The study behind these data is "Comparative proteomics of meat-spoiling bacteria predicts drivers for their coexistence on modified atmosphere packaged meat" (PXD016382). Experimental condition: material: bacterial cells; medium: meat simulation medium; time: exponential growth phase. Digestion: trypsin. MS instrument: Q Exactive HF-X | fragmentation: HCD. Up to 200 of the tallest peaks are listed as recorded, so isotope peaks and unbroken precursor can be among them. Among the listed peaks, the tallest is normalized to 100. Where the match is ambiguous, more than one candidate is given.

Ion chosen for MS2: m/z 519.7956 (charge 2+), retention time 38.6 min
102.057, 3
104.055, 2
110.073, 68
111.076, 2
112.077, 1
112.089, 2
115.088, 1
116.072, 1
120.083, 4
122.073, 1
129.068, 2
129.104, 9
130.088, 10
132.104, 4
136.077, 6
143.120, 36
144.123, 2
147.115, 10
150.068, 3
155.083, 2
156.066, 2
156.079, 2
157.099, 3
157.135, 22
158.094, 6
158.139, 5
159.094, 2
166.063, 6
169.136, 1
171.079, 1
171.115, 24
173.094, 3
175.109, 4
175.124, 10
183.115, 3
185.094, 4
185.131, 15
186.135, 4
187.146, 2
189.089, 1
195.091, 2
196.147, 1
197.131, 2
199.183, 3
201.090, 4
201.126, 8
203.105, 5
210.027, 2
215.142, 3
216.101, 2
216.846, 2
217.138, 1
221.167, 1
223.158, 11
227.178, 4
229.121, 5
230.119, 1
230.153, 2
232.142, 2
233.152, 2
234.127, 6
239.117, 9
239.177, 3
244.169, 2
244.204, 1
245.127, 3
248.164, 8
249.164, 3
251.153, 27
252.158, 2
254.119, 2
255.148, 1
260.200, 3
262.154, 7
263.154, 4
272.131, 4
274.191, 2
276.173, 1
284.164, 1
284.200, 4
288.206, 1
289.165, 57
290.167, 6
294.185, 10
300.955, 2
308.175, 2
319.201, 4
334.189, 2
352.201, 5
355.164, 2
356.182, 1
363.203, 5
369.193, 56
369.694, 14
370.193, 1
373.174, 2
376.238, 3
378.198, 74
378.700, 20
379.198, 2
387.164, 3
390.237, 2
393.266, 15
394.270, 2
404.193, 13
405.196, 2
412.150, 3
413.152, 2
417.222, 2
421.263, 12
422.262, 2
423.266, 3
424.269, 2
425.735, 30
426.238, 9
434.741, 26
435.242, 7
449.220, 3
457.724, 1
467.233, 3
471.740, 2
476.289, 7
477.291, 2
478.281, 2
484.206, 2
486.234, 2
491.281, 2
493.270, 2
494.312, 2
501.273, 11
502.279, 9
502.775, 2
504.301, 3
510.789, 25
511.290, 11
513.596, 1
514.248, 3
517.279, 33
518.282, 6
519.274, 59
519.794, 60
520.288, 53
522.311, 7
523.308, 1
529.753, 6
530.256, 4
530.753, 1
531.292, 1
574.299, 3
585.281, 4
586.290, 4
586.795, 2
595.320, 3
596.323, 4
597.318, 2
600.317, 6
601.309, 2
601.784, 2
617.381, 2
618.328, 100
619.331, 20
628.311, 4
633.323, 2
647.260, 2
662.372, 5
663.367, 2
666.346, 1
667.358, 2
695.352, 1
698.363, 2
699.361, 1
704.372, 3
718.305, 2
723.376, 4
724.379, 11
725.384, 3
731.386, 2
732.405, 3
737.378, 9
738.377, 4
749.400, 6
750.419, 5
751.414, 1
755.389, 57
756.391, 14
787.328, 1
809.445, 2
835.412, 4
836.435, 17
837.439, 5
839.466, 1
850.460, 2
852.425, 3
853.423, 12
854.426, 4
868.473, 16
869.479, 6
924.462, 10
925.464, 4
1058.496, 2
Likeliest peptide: GILHTIDGGR - 99%
Modifications: none | Elemental formula: C44H75N15O14 | Calculated mass: 1037.5618 Da | Explained intensity: 63% | Neutral mass: 1037.577 Da | Residues whose order the peaks leave open: none
Interpreted peaks: y1 (175.124), y2 (232.142), y3 (289.165), y4 (404.193), y5 (517.279), y6 (618.328), y7 (755.389), y7²⁺ (378.198), y8 (868.473), y8²⁺ (434.741), y9²⁺ (491.281), b2 (171.115), b3 (284.200), b4 (421.263), b5 (522.311), b7 (750.419), y1-NH3 (158.094), y4-NH3 (387.164), y6-H2O (600.317), y7-H2O (737.378), y7-H2O²⁺ (369.193), y8-H2O (850.460), y8-H2O²⁺ (425.735), b5-H2O (504.301), b6-H2O (617.381), a2 (143.120), a4 (393.266), a5 (494.312), precursor-H2O²⁺ (510.789), precursor²⁺ (519.794), internal TI-CO (187.146), internal TI-H2O (197.131), internal IL-CO (199.183), internal ID-CO (201.126), internal TI (215.142), internal LH-CO (223.158), internal IL (227.178), internal ID (229.121), internal HT (239.117), internal LH (251.153), internal LHT-H2O (334.189), internal LHT (352.201), internal HTID (467.233), immonium H (110.073), immonium R-NH3 (112.089), immonium H M+1 (111.076), a2 M+1 (144.123), internal LH M+1 (252.158), y3 M+1 (290.167), y7-H2O²⁺ M+1 (369.694), y7-H2O²⁺ M+2 (370.193), y7²⁺ M+1 (378.700), y7²⁺ M+2 (379.198), a4 M+1 (394.270), y4 M+1 (405.196), y8-H2O²⁺ M+1 (426.238), y8²⁺ M+1 (435.242), precursor-H2O²⁺ M+1 (511.290), y5 M+1 (518.282), y6 M+1 (619.331), y7-H2O M+1 (738.377), y7 M+1 (756.391), y8 M+1 (869.479)